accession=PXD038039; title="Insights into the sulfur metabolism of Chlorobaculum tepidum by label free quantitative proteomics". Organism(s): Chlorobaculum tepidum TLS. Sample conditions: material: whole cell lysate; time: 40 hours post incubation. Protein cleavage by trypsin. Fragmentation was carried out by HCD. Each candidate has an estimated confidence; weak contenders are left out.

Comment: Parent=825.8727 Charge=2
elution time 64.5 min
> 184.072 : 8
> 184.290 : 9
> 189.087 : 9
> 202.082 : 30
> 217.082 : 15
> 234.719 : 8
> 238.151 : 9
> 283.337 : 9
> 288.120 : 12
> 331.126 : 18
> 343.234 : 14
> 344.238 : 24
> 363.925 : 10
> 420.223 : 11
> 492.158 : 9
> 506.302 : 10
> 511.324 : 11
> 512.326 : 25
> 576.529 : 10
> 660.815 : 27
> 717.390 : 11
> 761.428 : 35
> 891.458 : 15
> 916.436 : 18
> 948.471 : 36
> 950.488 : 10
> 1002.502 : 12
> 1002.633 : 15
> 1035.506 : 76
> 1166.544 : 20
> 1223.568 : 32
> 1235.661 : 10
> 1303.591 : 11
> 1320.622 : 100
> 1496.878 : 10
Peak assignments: 184.072 is b2-H2O | 189.087 is internal SE-CO | 202.082 is b2 | 217.082 is internal SE | 331.126 is b3 | 660.815 is y13++ | 717.390 is y6 | 891.458 is y8 | 948.471 is y9 | 1035.506 is y10 | 1166.544 is y11 | 1223.568 is y12 | 1303.591 is y13-NH3 | 1320.622 is y13
Candidates:
#1 NSEPGMSGSSSNEVLR (confidence 0.99)
Modified residues: none; Monoisotopic mass: 1649.7315 Da; Precursor mass error: -0.4 ppm; Intensity explained: 59%; Cleavages seen: 8 of 15; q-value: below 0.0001; Source protein: Dihydroflavonol 4-reductase family (CT1931, Q8KB60); Species: Chlorobaculum tepidum; Observed mass: 1649.731 Da